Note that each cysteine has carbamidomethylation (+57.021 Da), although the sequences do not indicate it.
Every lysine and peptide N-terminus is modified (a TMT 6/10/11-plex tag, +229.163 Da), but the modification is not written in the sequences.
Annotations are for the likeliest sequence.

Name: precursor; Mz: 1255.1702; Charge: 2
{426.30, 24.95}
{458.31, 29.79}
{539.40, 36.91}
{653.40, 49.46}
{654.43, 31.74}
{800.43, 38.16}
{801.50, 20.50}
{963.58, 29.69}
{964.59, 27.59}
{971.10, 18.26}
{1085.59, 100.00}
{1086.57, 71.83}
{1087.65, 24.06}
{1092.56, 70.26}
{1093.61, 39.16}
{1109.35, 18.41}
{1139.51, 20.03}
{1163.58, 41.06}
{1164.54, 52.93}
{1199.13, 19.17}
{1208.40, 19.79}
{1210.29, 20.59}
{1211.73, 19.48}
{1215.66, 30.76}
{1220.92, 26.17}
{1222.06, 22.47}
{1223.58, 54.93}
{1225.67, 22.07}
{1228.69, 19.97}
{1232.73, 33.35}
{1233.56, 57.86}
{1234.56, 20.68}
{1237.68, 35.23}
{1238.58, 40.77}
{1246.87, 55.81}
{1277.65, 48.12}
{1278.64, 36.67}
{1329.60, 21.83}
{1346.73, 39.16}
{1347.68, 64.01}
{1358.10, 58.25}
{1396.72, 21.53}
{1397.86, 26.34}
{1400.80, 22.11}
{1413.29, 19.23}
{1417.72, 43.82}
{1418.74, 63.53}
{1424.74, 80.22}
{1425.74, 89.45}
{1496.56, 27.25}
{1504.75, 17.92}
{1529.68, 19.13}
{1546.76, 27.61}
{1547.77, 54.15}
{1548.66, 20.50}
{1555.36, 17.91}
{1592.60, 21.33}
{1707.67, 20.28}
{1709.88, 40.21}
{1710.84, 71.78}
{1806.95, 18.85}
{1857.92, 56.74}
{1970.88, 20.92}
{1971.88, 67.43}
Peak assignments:
458.31 → y4
1085.59 → y10
1232.73 → y11
1346.73 → y12
1417.72 → y13
1546.76 → y14
1709.88 → y15
1970.88 → y17
426.30 → b2
539.40 → b3
653.40 → b4
800.43 → b5
963.58 → b6
1092.56 → b7
1163.58 → b8
1277.65 → b9
1424.74 → b10
1329.60 → y12-17
1529.68 → y14-17
1504.75 → b11-17
1396.72 → a10
801.50 → b5 iso1
1086.57 → y10 iso1
1093.61 → b7 iso1
1278.64 → b9 iso1
1425.74 → b10 iso1
Possible identities:
#1 PVLNFYEANFPANVMDVIAR - 0.99
Calculated monoisotopic mass: 2508.3038 Da; Precursor mass error: +8.8 ppm; Intensity explained: 46%; Bond coverage: 10 of 19; Protein: Probable ATP-dependent RNA helicase DDX5 (DDX5, P17844); Protein positions: 92-111; Organism: Homo sapiens

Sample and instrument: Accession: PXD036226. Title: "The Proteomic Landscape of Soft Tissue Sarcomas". The sample was prepared from Homo sapiens. Experimental condition: material: formalin-fixed paraffin-embedded tumour tissue; clinical group: soft tissue sarcoma; mixed: 10 sarcoma patient samples plus pooled reference; fraction: high-pH fraction 04. Digest: trypsin. Mass spectrometer Orbitrap Fusion Lumos, fragmentation CID. Fragment masses are of low resolution, good to about 0.5 m/z.